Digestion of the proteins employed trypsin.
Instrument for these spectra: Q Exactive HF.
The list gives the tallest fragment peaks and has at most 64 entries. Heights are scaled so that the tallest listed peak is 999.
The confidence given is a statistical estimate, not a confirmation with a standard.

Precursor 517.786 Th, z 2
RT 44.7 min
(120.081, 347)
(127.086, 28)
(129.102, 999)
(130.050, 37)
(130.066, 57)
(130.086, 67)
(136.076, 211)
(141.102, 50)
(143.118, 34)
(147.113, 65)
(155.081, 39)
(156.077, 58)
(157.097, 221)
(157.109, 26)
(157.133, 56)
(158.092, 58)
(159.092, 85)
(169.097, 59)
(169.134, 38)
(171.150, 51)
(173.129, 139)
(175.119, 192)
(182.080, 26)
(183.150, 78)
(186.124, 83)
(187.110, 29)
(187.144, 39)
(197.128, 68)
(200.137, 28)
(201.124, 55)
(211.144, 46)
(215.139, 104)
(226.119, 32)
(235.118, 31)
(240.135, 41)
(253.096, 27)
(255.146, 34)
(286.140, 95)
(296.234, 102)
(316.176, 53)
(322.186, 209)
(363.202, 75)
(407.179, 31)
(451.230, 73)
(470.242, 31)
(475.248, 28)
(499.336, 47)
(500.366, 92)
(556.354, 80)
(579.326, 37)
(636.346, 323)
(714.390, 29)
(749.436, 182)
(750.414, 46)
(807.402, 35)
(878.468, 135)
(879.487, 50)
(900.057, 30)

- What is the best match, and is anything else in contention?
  {"GVELGKEFR": "confident"}

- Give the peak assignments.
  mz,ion
129.102,a2
120.081,immonium F
636.346,y5
157.097,b2
322.186,y2
175.119,y1
749.436,y6
878.468,y7
286.140,b3
186.124,internal GK
451.230,y3
158.092,y1-NH3
579.326,y4
157.109,y1-H2O

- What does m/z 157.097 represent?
  m/z 157.097 is b2: the first 2 residues (GV), charge 1+.

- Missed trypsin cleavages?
  After K6; 1 in total.

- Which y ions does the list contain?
  y1, y2, y3, y4, y5, y6 and y7.